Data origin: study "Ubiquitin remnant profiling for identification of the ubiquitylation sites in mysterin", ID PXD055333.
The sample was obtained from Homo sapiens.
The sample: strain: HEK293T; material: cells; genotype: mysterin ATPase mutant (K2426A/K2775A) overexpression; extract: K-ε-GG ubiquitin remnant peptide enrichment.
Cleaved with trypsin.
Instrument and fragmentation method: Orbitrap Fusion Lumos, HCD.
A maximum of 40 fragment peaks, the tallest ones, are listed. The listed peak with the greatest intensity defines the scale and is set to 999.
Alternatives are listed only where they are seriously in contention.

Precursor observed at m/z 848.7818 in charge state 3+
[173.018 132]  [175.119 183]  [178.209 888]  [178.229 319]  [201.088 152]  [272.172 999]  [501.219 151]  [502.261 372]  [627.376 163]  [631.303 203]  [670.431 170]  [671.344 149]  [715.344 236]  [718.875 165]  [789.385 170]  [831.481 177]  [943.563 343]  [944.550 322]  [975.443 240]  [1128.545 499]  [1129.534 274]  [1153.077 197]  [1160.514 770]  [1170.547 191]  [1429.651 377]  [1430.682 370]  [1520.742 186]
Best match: LTK[GG]YPLLLQSIGQNTEEPTER, probability 90%
Formula: C111H182N30O38 | Error: +0.2 ppm | Share of listed intensity explained: 27% | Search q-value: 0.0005 | From protein: Rho guanine nucleotide exchange factor 1 (ARHGEF1, Q92888) | Position in protein: 565-585 | Species: Homo sapiens | Residues whose order the peaks leave open: L1-L7, L8-I11, G12-Q13, N14-E16, P18-E20
Fragment annotation:
y10+: 1160.514
y4+: 502.261
b7+: 943.563
y8+: 975.443
y5+: 631.303
y1+: 175.119
b10-H2O++: 627.376